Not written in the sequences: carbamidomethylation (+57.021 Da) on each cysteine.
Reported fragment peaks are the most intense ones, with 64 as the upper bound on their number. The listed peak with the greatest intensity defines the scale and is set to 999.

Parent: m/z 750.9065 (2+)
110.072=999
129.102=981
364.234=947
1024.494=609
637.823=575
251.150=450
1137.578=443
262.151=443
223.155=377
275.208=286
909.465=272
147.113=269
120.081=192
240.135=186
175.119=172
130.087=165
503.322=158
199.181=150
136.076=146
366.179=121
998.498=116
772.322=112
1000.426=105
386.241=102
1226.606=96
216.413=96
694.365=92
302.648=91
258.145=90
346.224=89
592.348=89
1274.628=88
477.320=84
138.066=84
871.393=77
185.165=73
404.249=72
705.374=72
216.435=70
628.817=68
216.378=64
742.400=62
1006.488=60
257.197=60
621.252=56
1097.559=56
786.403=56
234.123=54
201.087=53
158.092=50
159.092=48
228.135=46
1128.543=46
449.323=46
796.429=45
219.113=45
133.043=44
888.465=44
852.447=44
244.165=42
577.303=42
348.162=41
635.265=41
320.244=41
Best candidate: ILHIDGFSDVEKK 99%
Chemical formula: C68H109N17O21
Intensity explained: 79%
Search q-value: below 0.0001
Protein match: Guanine nucleotide-binding protein G(s) subunit alpha (A0A068Y401)
Observed mass: 1499.798 Da
Stretches of unproven order: S8-D9
Peak identities: y1 147.113; y2 275.208; y3 404.249; y4 503.322; y6 705.374; y7 852.447; y8 909.465; y9 1024.494; y10 1137.578; y11 1274.628; y11 2+ 637.823; y12 2+ 694.365; b3 364.234; b4 477.320; b5 592.348; b7 796.429; b9 998.498; b10 1097.559; b11 1226.606; y1-H2O 129.102; y1-NH3 130.087; y2-H2O 257.197; y3-H2O 386.241; y9-H2O 1006.488; y11-H2O 2+ 628.817; b3-H2O 346.224; a2 199.181; a4 449.323; p-NH3 2+ 742.400; internal LH-CO 223.155; internal EK-H2O 240.135; internal LH 251.150; internal EK 258.145; internal HID 366.179; immonium H 110.072; immonium F 120.081

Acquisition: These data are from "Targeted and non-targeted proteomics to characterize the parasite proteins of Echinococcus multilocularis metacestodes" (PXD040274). The sample was taken from Echinococcus multilocularis. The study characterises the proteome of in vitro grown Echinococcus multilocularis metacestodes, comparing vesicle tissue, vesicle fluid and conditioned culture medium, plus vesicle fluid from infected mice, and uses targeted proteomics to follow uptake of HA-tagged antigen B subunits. Sample details: material: metacestode vesicle tissue; method: nanoLC C18, Q Exactive, data-dependent label-free. Cleavage enzyme: trypsin. These are HCD spectra.